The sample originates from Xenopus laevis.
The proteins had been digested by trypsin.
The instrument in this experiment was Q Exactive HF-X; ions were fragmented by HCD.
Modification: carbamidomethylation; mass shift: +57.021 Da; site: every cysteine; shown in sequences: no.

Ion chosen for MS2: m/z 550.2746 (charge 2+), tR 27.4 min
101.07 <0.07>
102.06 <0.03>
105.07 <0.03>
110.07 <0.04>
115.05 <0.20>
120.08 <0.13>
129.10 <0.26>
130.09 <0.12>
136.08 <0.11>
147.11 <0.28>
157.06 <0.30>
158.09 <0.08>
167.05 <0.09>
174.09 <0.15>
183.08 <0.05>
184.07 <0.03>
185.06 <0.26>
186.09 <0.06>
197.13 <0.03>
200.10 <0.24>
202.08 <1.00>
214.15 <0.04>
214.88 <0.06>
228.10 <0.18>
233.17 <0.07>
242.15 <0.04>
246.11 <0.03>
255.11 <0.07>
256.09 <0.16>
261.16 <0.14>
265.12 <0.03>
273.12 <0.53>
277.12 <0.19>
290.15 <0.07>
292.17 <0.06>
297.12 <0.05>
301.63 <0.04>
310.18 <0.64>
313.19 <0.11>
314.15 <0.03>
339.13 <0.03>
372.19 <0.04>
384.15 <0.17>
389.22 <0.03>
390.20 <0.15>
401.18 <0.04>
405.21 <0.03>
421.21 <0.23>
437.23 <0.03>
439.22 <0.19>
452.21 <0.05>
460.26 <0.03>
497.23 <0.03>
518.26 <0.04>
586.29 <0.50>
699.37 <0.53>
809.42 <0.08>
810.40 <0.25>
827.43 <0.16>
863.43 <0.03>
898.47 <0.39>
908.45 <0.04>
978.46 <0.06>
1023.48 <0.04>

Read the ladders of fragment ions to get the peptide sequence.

For precursor m/z 550.2746 and charge 2+: neutral mass 1098.535 Da.

y series, reading in from the C-terminus, initial value water plus a proton (19.018):
y1 147.11: +128.09 = K
y2 310.18: +163.07 = Y
y3 439.22: +129.04 = E
y4 586.29: +147.07 = F
y5 699.37: +113.08 = L/I
y6 827.43: +128.06 = Q
y7 898.47: +71.04 = A
Step from the last y ion to MH+: 201.07 = a gap that fits N + S (order open)

Reading from the N-terminal end, the b series starts at a proton (1.007):
b2 202.08: +201.07 = a gap that fits N + S (order open)
b3 273.12: +71.04 = A
b4 401.18: +128.06 = Q

From these steps alone: [201.07]AQLFEYK. L is written for L/I.

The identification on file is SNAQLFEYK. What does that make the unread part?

Gap 201.07 -> SN (201.075)
Total: 1098.535 Da calculated, 1098.535 Da from the precursor.

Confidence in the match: 99%
Fragment annotation: b2 202.08, y2 310.18, b3 273.12, y5 699.37, y4 586.29, y7 898.47, y1 147.11, b2-NH3 185.06, y1-H2O 129.10, y6-NH3 810.40, internal AQ 200.10, y3-H2O 421.21, internal FE 277.12, y3 439.22, b4-NH3 384.15, b3-NH3 256.09, y6 827.43, internal LFE 390.20, a2 174.09, internal LF 261.16, imm F 120.08, y1-NH3 130.09, imm Y 136.08, internal AQL 313.19, y6-H2O 809.42, internal NA-CO 158.09, imm Q 101.07, internal LF-CO 233.17, b3-H2O 255.11, y2-H2O 292.17, internal NA 186.09, internal LFE-H2O 372.19, internal QL 242.15, internal QLFE 518.26, internal QL-CO 214.15, b4 401.18, internal QLF 389.22, b2-H2O 184.07, internal NAQ 314.15, y6-H2O++ 405.21, internal AQLF 460.26, b5-NH3 497.23, imm E 102.06